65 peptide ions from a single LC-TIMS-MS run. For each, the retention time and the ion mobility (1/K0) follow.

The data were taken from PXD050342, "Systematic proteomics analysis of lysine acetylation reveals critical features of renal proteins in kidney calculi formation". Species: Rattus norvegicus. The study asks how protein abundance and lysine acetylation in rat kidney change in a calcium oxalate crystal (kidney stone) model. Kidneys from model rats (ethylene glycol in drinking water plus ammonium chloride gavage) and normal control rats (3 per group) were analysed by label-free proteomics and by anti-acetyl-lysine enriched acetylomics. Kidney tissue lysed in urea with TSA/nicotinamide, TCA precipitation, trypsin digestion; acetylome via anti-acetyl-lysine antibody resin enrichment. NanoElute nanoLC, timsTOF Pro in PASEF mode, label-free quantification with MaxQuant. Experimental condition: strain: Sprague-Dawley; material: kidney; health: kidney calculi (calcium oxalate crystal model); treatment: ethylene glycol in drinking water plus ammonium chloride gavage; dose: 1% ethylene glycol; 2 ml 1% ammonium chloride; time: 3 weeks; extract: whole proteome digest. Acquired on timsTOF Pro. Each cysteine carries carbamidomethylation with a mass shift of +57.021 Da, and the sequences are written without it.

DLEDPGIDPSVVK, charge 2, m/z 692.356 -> 1/K0 0.997, RT 47.6 min
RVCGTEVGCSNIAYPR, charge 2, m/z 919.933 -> 1/K0 1.159, RT 25.3 min
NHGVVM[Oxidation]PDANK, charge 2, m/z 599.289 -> 1/K0 0.919, RT 7.6 min
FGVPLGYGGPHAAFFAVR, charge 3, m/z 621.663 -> 1/K0 0.869, RT 73.6 min
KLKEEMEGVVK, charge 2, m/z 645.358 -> 1/K0 0.978, RT 14.0 min
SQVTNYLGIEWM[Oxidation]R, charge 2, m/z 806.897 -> 1/K0 1.057, RT 64.3 min
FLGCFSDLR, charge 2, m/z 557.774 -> 1/K0 0.916, RT 55.5 min
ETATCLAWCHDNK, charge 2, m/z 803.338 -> 1/K0 1.074, RT 23.7 min
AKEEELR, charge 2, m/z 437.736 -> 1/K0 0.811, RT 7.5 min
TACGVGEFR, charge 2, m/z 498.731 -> 1/K0 0.857, RT 18.7 min
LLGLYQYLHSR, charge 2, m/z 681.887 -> 1/K0 1.043, RT 58.8 min
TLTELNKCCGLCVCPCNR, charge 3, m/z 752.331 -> 1/K0 0.917, RT 37.9 min
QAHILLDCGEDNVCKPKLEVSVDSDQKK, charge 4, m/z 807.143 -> 1/K0 1.070, RT 43.0 min
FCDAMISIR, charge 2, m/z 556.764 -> 1/K0 0.901, RT 48.4 min
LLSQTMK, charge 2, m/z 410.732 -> 1/K0 0.789, RT 14.7 min
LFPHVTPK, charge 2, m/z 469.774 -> 1/K0 0.888, RT 23.2 min
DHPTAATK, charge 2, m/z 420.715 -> 1/K0 0.796, RT 4.7 min
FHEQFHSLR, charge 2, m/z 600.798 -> 1/K0 0.968, RT 14.5 min
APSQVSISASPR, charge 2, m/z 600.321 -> 1/K0 0.955, RT 19.7 min
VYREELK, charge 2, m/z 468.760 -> 1/K0 0.864, RT 8.5 min
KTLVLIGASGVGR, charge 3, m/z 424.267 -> 1/K0 0.804, RT 38.1 min
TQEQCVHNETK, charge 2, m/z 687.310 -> 1/K0 1.010, RT 6.4 min
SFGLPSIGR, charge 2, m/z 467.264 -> 1/K0 0.827, RT 52.9 min
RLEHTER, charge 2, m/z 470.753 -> 1/K0 0.828, RT 4.3 min
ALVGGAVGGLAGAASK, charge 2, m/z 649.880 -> 1/K0 0.985, RT 42.2 min
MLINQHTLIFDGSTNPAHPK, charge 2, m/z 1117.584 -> 1/K0 1.281, RT 48.9 min
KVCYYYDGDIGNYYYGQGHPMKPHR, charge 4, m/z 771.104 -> 1/K0 0.959, RT 36.0 min
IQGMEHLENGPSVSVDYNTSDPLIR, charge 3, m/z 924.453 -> 1/K0 1.024, RT 59.3 min
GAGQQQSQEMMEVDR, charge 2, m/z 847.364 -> 1/K0 1.065, RT 21.3 min
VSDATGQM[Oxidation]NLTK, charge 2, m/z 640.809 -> 1/K0 0.952, RT 9.4 min
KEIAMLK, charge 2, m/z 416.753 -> 1/K0 0.791, RT 13.3 min
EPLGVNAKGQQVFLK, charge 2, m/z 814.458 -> 1/K0 1.092, RT 50.2 min
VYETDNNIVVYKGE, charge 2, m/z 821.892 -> 1/K0 1.094, RT 37.0 min
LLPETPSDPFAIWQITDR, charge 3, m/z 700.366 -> 1/K0 0.889, RT 81.2 min
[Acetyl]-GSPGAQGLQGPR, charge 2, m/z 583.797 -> 1/K0 0.908, RT 32.6 min
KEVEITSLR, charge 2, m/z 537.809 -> 1/K0 0.893, RT 20.6 min
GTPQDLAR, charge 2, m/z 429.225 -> 1/K0 0.797, RT 10.9 min
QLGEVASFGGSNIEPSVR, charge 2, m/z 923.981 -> 1/K0 1.125, RT 53.1 min
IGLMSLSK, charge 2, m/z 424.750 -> 1/K0 0.784, RT 43.9 min
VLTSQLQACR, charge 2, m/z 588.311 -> 1/K0 0.920, RT 21.7 min
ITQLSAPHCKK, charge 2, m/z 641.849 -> 1/K0 1.002, RT 8.1 min
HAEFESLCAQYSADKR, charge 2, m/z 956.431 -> 1/K0 1.197, RT 26.5 min
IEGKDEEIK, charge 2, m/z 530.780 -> 1/K0 0.920, RT 7.8 min
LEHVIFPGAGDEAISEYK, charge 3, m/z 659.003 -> 1/K0 0.906, RT 54.4 min
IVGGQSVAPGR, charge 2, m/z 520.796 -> 1/K0 0.867, RT 15.0 min
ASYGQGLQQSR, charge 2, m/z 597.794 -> 1/K0 0.925, RT 11.8 min
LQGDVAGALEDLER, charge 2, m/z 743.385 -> 1/K0 1.029, RT 61.7 min
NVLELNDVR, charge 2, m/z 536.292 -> 1/K0 0.904, RT 39.6 min
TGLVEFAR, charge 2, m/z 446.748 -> 1/K0 0.840, RT 37.5 min
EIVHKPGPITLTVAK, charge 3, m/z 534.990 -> 1/K0 0.943, RT 32.9 min
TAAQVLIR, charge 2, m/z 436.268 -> 1/K0 0.809, RT 25.3 min
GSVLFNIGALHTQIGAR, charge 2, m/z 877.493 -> 1/K0 1.192, RT 67.6 min
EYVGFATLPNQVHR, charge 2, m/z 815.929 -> 1/K0 1.127, RT 46.5 min
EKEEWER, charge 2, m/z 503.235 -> 1/K0 0.849, RT 8.8 min
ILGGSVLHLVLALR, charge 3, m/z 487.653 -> 1/K0 0.826, RT 80.0 min
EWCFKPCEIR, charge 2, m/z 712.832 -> 1/K0 1.031, RT 43.8 min
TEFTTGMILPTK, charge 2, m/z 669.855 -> 1/K0 0.985, RT 56.9 min
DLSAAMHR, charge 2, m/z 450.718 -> 1/K0 0.838, RT 14.7 min
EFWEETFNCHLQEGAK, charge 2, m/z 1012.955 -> 1/K0 1.210, RT 54.3 min
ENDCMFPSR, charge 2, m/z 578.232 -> 1/K0 0.908, RT 26.6 min
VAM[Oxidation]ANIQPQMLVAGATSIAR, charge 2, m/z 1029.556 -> 1/K0 1.242, RT 71.2 min
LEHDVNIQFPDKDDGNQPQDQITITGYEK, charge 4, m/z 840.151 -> 1/K0 0.936, RT 53.6 min
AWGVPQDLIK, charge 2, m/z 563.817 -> 1/K0 0.900, RT 60.5 min
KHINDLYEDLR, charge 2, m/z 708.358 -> 1/K0 1.037, RT 27.7 min
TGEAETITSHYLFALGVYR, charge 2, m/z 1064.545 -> 1/K0 1.319, RT 77.6 min